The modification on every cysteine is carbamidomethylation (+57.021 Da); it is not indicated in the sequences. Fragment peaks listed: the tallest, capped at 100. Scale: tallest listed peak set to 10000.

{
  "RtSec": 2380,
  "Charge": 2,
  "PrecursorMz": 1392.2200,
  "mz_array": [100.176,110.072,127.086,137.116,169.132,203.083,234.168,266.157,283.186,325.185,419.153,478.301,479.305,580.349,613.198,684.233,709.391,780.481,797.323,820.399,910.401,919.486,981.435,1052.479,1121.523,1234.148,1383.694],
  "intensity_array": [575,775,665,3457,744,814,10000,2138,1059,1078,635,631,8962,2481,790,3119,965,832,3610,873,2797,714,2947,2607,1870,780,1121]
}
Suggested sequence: AMDTPK(+8.01)PAVSDEK(+8.01)NINTFVETPVQK(+8.01) [very likely]
Monoisotopic mass: 2782.4273 Da | Precursor mass error: -0.7 ppm | Backbone bonds with an ion: 9 of 24 | Protein match: Proliferation marker protein Ki-67 (MKI67, P46013) | Position in protein: 2386-2410 | Organism: Homo sapiens | Precursor neutral mass: 2782.425 Da | Order taken from the database: A1-M2, D3-T4, P5-A8, S10-D11, E12-V19, P22-V23, Q24-K25
Peaks accounted for: 137.116 y1-H2O; 203.083 b2; 266.157 y2-NH3; 283.186 y2; 325.185 internal PVQ; 419.153 b4; 479.305 y4; 580.349 y5; 709.391 y6; 820.399 b8; 919.486 b9; 1121.523 b11; 1383.694 precursor-NH3(2+)

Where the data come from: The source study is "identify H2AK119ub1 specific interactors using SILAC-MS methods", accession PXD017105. Origin (species): Homo sapiens. Sample details: strain: HEK293T; material: nuclear extract pull-down; extract: mononucleosome pull-down, in-gel digest; bait: H2AK119ub1 mononucleosome and unmodified H2A mononucleosome mixed. The digest was prepared with trypsin. Setup: Q Exactive, HCD.